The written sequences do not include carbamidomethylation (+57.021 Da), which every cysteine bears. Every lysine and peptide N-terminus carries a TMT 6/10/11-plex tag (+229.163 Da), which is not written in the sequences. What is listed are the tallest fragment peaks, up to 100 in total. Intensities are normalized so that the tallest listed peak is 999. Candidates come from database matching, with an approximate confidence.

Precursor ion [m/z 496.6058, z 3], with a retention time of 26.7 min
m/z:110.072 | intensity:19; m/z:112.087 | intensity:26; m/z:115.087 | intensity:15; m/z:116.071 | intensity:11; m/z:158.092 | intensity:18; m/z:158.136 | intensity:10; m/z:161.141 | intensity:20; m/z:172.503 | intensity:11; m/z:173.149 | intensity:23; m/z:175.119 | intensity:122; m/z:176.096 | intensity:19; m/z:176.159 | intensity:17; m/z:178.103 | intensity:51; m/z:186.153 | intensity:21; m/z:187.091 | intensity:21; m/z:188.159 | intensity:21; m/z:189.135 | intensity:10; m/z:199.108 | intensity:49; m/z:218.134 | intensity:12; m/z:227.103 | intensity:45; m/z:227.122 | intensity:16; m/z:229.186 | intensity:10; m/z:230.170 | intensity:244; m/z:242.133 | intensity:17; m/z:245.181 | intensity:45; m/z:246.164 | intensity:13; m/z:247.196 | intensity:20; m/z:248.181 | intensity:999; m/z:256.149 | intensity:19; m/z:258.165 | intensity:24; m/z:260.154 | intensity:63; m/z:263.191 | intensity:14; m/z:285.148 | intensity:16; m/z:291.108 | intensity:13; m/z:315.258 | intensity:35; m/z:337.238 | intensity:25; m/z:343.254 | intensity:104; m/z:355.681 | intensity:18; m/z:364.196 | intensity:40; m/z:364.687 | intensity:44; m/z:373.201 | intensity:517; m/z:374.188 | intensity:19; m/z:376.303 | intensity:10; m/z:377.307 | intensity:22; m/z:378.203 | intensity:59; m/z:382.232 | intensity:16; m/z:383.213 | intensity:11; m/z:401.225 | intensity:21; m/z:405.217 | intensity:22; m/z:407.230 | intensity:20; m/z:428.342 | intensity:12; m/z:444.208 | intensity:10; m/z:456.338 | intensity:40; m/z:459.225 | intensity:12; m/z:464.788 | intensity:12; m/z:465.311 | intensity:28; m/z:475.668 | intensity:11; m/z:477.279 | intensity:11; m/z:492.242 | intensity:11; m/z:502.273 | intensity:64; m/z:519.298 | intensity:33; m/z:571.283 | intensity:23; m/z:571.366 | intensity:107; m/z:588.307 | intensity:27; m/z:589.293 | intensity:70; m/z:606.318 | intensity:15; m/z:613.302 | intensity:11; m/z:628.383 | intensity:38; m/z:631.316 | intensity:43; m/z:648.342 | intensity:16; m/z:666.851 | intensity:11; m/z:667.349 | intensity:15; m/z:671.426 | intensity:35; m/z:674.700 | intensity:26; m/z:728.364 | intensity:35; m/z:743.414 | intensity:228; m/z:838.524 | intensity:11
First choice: LIDGDPETSRR
P(correct): 99%
Alternatives: nothing close
Modified residues: only the fixed ones; Chemical formula: C59[13C]4H107N18[15N]O22; Calculated monoisotopic mass: 1486.7943 Da; Precursor error: +0.9 ppm; Explained intensity: 47%; Backbone bonds with an ion: 8 of 10; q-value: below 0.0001; Source protein: FHA domain containing protein (Synpcc7942_0565, Q31QS2); Location: 147-157; Organism: Synechococcus elongatus; Observed mass: 1486.796 Da
Ion assignments: imm(R-NH3) at 112.09; y1-NH3 at 158.09; y1 at 175.12; intact tag at 230.17; y4++ at 260.15; a1 at 315.26; b1 at 343.25; y6-H2O++ at 364.20; y6-NH3++ at 364.69; y6++ at 373.20; y3-NH3 at 401.23; a2 at 428.34; b2 at 456.34; y8++ at 459.23; y4-NH3 at 502.27; y4 at 519.30; internal PETSR at 571.28; b3 at 571.37; b4 at 628.38; y5-NH3 at 631.32; y5 at 648.34; y6-NH3 at 728.36; b5 at 743.41

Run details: The sample under study is from Synechococcus elongatus PCC 7942 = FACHB-805. The sample: strain: PCC 7942; method: TMT labelling, nanoLC-MS/MS Q Exactive HF-X, HCD DDA; mixed conditions: uninduced, 2 h induced, 4 h induced degron system (3 replicates each). Digestion: trypsin.